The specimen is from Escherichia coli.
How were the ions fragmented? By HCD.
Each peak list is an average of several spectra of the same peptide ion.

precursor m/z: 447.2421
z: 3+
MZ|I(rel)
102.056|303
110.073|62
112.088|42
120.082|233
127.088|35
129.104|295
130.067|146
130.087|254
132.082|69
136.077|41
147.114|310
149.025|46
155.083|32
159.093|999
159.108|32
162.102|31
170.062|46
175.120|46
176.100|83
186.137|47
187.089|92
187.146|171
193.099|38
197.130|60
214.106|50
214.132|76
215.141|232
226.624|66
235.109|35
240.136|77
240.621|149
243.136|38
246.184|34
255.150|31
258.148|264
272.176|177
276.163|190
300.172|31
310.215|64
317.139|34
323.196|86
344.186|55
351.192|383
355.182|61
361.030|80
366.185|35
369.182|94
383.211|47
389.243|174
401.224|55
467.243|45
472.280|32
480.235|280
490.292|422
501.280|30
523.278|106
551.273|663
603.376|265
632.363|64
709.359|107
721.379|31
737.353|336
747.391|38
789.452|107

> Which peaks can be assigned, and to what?
102.056 = Imm-E, 110.073 = Imm-H, 112.088 = Imm-R-17, 129.104 = y1-18, 130.087 = y1-17, 147.114 = y1, 159.093 = Imm-W, 176.100 = b2(2+), 186.137 = a1, 187.146 = internal IT-28, 197.130 = internal IT-18, 214.132 = b1, 215.141 = internal IT, 240.621 = b3(2+), 243.136 = internal LE, 258.148 = y2-18, 272.176 = internal WI-28, 300.172 = internal WI, 323.196 = a2, 344.186 = internal TLE, 351.192 = b2, 369.182 = b5(2+), 383.211 = internal WIT-18, 389.243 = y3, 401.224 = internal WIT, 467.243 = b7-18(2+), 472.280 = y4-18, 480.235 = b3, 490.292 = y4, 523.278 = a4, 551.273 = b4, 603.376 = y5, 709.359 = a5, 737.353 = b5, 789.452 = y6

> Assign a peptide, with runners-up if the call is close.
{"(cam)-RHEAWITLEK": "95%", "RH(cam)EAWITLEK": "5%"}
The doubt is over which residue is modified.

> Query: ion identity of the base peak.
The ion at m/z 159.093 is Imm-W, corresponding to the immonium ion of tryptophan.

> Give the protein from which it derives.
Small ribosomal subunit protein bS1 (rpsA, P0AG67), residues 91 to 100.

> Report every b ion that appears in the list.
b1, b2, b3, b4 and b5.